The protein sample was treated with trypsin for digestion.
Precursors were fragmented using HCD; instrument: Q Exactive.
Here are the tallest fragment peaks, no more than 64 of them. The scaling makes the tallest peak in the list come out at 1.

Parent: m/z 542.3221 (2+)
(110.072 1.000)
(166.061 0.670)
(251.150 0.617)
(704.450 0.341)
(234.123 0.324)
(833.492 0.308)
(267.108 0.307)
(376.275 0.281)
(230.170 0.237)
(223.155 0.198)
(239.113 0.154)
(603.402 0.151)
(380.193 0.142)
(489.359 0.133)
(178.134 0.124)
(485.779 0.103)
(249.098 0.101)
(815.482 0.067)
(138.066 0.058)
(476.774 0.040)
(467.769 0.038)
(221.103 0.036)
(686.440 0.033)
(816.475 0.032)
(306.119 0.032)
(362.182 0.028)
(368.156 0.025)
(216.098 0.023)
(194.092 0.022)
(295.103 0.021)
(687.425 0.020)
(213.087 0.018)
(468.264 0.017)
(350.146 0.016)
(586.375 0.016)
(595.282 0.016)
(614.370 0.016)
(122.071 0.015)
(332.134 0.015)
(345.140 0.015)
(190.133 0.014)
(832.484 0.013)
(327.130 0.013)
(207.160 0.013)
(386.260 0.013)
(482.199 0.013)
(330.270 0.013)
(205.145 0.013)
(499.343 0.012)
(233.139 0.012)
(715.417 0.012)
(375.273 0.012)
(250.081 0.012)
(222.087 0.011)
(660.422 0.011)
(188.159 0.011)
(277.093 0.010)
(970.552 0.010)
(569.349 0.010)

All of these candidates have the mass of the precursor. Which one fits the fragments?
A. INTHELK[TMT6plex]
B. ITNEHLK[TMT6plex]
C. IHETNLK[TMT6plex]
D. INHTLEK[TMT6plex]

Candidate C.

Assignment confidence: near certain, 99%
Annotated peaks:
imm(H): 110.072
b_2: 251.150
y_4: 704.450
y_5: 833.492
int. HE: 267.108
y_1: 376.275
whole tag: 230.170
a_2: 223.155
int. HE-CO: 239.113
y_3: 603.402
b_3: 380.193
y_2: 489.359
y_6^2: 485.779
int. HE-H2O: 249.098
y_5-H2O: 815.482
y_6-H2O^2: 476.774
y_4-H2O: 686.440
b_3-H2O: 362.182
int. HET: 368.156
int. TN: 216.098
y_4-NH3: 687.425
int. HET-H2O: 350.146
y_3-NH3: 586.375
b_5: 595.282
int. ETN: 345.140
int. ETN-H2O: 327.130
int. HETN: 482.199
b_2-H2O: 233.139
y_6: 970.552